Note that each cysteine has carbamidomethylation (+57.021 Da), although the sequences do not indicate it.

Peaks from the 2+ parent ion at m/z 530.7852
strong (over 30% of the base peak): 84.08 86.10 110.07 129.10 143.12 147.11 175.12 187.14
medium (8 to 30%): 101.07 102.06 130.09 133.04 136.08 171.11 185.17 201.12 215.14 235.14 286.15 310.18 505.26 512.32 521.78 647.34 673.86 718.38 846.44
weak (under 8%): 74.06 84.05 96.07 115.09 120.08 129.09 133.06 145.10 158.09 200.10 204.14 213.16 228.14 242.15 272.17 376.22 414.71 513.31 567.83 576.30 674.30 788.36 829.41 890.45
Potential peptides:
* TLQAAAESAAK - near certain, 99%
Chemical formula: C44H77N13O17
Cleavages seen: 7 of 10
Order not fixed by the main ion series: T1-L2, S8-A10
Assigned peaks:
- 74.06: a1
- 84.05: imm. E-H2O
- 84.08: imm. K-NH3
- 86.10: imm. L/I
- 101.07: imm. Q
- 102.06: imm. E
- 129.10: y1-H2O
- 130.09: y1-NH3
- 147.11: y1
- 187.14: a2
- 201.12: y2-NH3
- 215.14: b2
- 376.22: y4
- 414.71: y9-H2O²⁺
- 505.26: y5
- 521.78: p-H2O²⁺
- 576.30: y6
- 647.34: y7
- 718.38: y8
- 829.41: y9-NH3
- 846.44: y9

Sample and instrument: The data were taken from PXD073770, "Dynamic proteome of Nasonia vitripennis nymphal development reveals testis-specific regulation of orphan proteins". The sample comes from Nasonia vitripennis. Proteolysis: trypsin. Acquisition instrument: Q Exactive HF.